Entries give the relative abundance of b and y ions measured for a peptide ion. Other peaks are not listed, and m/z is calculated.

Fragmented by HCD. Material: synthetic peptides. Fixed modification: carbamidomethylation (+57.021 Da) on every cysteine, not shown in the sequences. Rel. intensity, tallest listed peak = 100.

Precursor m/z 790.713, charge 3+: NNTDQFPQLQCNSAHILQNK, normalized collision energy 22
147.1128 : 2 [y1]
229.0931 : 20 [b2]
330.1408 : 6 [b3]
389.2143 : 1 [y3]
445.1678 : 4 [b4]
502.2984 : 2 [y4]
512.7803 : 1 [y9^2+]
573.2263 : 5 [b5]
592.7957 : 3 [y10^2+]
615.3824 : 2 [y5]
656.8250 : 6 [y11^2+]
713.3670 : 3 [y12^2+]
720.2947 : 9 [b6]
752.4413 : 1 [y6]
825.9227 : 100 [y14^2+]
899.4568 : 30 [y15^2+]
963.4861 : 12 [y16^2+]
1020.9996 : 24 [y17^2+]
1071.5234 : 29 [y18^2+]
1184.5841 : 1 [y10]

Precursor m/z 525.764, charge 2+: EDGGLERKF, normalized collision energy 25
166.0863 : 12 [y1]
245.0768 : 3 [b2]
294.1812 : 6 [y2]
375.2189 : 2 [y6^2+]
403.7296 : 100 [y7^2+]
443.2249 : 23 [b8^2+]
450.2823 : 11 [y3]
461.2431 : 51 [y8^2+]
579.3250 : 17 [y4]
601.2464 : 3 [b6]
692.4090 : 5 [y5]
749.4304 : 9 [y6]
757.3475 : 6 [b7]
806.4519 : 14 [y7]
885.4424 : 4 [b8]
921.4789 : 6 [y8]

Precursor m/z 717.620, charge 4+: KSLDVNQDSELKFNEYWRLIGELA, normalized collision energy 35
203.1390 : 100 [y2]
216.1343 : 13 [b2]
272.1605 : 4 [b5^2+]
329.1819 : 4 [b6^2+]
329.2183 : 9 [b3]
389.2031 : 4 [y4]
393.2112 : 4 [b7^2+]
444.2453 : 37 [b4]
450.7247 : 4 [b8^2+]
494.2407 : 6 [b9^2+]
543.3137 : 27 [b5]
558.7620 : 5 [b10^2+]
615.3041 : 5 [b11^2+]
657.3566 : 11 [b6]
679.3515 : 4 [b12^2+]
751.7027 : 29 [b18^3+]
752.8857 : 13 [b13^2+]
771.4723 : 4 [y7]
785.4152 : 8 [b7]
789.3973 : 27 [b19^3+]
809.9072 : 6 [b14^2+]
827.0920 : 19 [b20^3+]
846.0992 : 20 [b21^3+]
874.4285 : 17 [b15^2+]
889.1134 : 95 [b22^3+]
900.4421 : 20 [b8]
926.8081 : 3 [b23^3+]
955.9601 : 4 [b16^2+]
957.5516 : 7 [y8]
987.4742 : 5 [b9]
1116.5167 : 19 [b10]
1183.5924 : 5 [b19^2+]
1212.6133 : 5 [y20^2+]
1229.6008 : 19 [b11]
1270.1268 : 7 [y21^2+]
1333.1665 : 9 [b22^2+]

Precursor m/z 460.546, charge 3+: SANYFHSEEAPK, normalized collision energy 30
147.1128 : 31 [y1]
159.0764 : 76 [b2]
244.1656 : 100 [y2]
315.2027 : 20 [y3]
399.1931 : 50 [y7^2+]
444.2453 : 8 [y4]
472.7273 : 61 [y8^2+]
554.2589 : 37 [y9^2+]
573.2878 : 9 [y5]
611.2804 : 69 [y10^2+]
617.2622 : 5 [b11^2+]
646.7990 : 27 [y11^2+]
660.3199 : 82 [y6]
797.3788 : 79 [y7]
944.4472 : 46 [y8]

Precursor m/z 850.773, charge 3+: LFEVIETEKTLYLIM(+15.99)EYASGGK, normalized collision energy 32
147.1128 : 8 [y1]
204.1343 : 7 [y2]
261.1557 : 100 [y3]
261.1598 : 100 [b2]
348.1878 : 40 [y4]
390.2024 : 66 [b3]
419.2249 : 25 [y5]
429.6867 : 5 [y8^2+]
486.2288 : 10 [y9^2+]
489.2708 : 28 [b4]
542.7708 : 2 [y10^2+]
582.2882 : 34 [y6]
595.8188 : 4 [b10^2+]
602.3548 : 8 [b5]
711.3308 : 37 [y7]
731.3974 : 4 [b6]
790.4345 : 2 [b13^2+]
832.4451 : 7 [b7]
858.3662 : 56 [y8]
910.4609 : 6 [y16^2+]
961.4877 : 6 [b8]
971.4503 : 34 [y9]
974.9822 : 9 [y17^2+]
1031.5243 : 13 [y18^2+]
1081.0585 : 7 [y19^2+]
1084.5343 : 23 [y10]
1089.5826 : 3 [b9]
1145.5798 : 11 [y20^2+]
1145.5818 : 11 [b19^2+]
1190.6304 : 14 [b10]
1219.1140 : 3 [y21^2+]
1247.5977 : 22 [y11]
1303.7144 : 9 [b11]
1360.6818 : 7 [y12]
1461.7294 : 9 [y13]
1466.7777 : 7 [b12]
1579.8618 : 4 [b13]
1589.8243 : 2 [y14]

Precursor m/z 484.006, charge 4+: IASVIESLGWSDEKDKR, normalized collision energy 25
175.1190 : 2 [y1]
185.1284 : 10 [b2]
272.1605 : 2 [b3]
273.6715 : 1 [y4^2+]
303.2139 : 16 [y2]
338.1928 : 2 [y5^2+]
355.1771 : 1 [y8^3+]
371.2289 : 10 [b4]
374.1842 : 4 [y9^3+]
395.7063 : 1 [y6^2+]
411.8789 : 4 [y10^3+]
418.2408 : 1 [y3]
439.2223 : 10 [y7^2+]
440.8896 : 3 [y11^3+]
483.9038 : 1 [y12^3+]
484.3130 : 7 [b5]
521.5985 : 4 [y13^3+]
532.2620 : 14 [y8^2+]
546.3358 : 1 [y4]
554.6213 : 1 [y14^3+]
560.7727 : 100 [y9^2+]
583.6320 : 2 [y15^3+]
607.3110 : 1 [y16^3+]
613.3555 : 4 [b6]
617.3148 : 15 [y10^2+]
660.8307 : 33 [y11^2+]
675.3784 : 1 [y5]
700.3876 : 5 [b7]
725.3521 : 16 [y12^2+]
781.8941 : 17 [y13^2+]
790.4053 : 1 [y6]
831.4283 : 1 [y14^2+]
874.9443 : 1 [y15^2+]
877.4374 : 3 [y7]
1063.5167 : 1 [y8]
1120.5382 : 1 [y9]

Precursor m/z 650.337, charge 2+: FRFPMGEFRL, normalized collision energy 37
132.1019 : 58 [y1]
304.1768 : 61 [b2]
435.2714 : 61 [y3]
621.3355 : 25 [y5]
736.3599 : 73 [b6]
849.4287 : 100 [y7]
865.4025 : 97 [b7]
996.4971 : 72 [y8]

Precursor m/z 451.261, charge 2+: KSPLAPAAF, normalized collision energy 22
166.0863 : 78 [y1]
216.1343 : 2 [b2]
237.1234 : 23 [y2]
297.6841 : 10 [b6^2+]
308.1605 : 1 [y3]
333.2027 : 11 [b7^2+]
368.7213 : 9 [b8^2+]
405.2133 : 29 [y4]
426.2711 : 5 [b4]
476.2504 : 7 [y5]
497.3082 : 25 [b5]
594.3610 : 2 [b6]
665.3981 : 55 [b7]
686.3872 : 4 [y7]
736.4352 : 100 [b8]
773.4192 : 1 [y8]